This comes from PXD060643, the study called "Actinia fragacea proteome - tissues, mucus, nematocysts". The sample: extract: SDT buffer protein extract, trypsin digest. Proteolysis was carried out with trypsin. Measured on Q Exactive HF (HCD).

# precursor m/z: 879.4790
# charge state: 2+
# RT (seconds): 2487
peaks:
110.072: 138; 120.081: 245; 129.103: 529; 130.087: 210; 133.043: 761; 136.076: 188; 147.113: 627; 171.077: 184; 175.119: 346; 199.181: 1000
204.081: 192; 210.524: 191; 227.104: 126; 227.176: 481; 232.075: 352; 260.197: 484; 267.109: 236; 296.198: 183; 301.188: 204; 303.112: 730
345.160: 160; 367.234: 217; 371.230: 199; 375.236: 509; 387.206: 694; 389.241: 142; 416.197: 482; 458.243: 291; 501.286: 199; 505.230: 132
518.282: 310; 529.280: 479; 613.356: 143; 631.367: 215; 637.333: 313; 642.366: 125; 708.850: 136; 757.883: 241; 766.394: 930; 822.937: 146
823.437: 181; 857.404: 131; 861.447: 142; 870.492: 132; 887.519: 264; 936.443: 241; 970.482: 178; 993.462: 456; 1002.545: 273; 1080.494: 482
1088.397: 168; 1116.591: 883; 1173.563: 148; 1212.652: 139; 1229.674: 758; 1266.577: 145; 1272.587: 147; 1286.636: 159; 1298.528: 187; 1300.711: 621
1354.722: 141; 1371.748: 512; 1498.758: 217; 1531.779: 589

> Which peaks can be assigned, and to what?
147.113 is y1; 260.197 is y2; 389.241 is y3; 518.282 is y4; 631.367 is y5; 887.519 is y7; 1002.545 is y8; 1116.591 is y9; 1229.674 is y10; 1300.711 is y11; 1371.748 is y12; 1531.779 is y13; 766.394 is y13++; 822.937 is y14++; 227.176 is b2; 387.206 is b3; 458.243 is b4; 529.280 is b5; 642.366 is b6; 1498.758 is b13; 129.103 is y1-H2O; 130.087 is y1-NH3; 371.230 is y3-H2O; 613.356 is y5-H2O; 870.492 is y7-NH3; 1212.652 is y10-NH3; 1354.722 is y12-NH3; 757.883 is y13-NH3++; 199.181 is a2; 501.286 is a5; 204.081 is int(C[Carbamidomethyl]A-CO); 232.075 is int(C[Carbamidomethyl]A); 303.112 is int(C[Carbamidomethyl]AA); 345.160 is int(IC[Carbamidomethyl]A); 416.197 is int(IC[Carbamidomethyl]AA); 133.043 is immonium C(cam); 823.437 is y14++ isotope

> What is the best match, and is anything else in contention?
IIC[Carbamidomethyl]AALNDQKIEEIK
Conf.: 0.99

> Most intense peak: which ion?
The m/z 199.181 peak is a2, meaning the first 2 residues (II), charge 1+, minus CO.